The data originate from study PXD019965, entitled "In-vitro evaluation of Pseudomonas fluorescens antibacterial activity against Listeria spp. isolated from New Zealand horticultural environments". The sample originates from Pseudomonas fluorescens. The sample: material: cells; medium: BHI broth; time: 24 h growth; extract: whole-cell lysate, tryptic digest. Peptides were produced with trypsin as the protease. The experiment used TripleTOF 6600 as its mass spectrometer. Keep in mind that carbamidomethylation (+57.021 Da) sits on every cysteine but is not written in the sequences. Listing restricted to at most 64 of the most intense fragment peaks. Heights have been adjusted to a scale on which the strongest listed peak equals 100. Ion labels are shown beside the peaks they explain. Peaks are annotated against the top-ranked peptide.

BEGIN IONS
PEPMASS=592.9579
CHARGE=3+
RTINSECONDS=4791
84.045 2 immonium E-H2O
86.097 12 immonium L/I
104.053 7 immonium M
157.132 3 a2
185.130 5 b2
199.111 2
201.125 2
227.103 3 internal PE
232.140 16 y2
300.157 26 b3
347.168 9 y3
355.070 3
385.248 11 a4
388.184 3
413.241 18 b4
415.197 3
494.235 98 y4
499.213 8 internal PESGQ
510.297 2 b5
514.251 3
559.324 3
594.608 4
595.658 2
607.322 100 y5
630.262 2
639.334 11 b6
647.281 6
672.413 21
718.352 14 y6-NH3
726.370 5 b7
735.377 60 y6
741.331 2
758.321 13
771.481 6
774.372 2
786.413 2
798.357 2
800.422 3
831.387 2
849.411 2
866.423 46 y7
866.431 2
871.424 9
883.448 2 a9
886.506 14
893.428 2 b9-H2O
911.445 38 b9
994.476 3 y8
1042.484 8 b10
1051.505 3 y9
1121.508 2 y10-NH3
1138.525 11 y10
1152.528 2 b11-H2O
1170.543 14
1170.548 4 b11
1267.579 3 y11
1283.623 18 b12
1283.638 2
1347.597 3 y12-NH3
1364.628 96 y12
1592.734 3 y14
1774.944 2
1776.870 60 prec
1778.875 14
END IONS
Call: LADLPESGQMQLFDGR [0.99]
PTMs: none
Formula: C76H121N21O26S
Cleavages seen: 13 of 15
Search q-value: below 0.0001
Organism: Pseudomonas fluorescens
Stretches of unproven order: L1-A2, G15-R16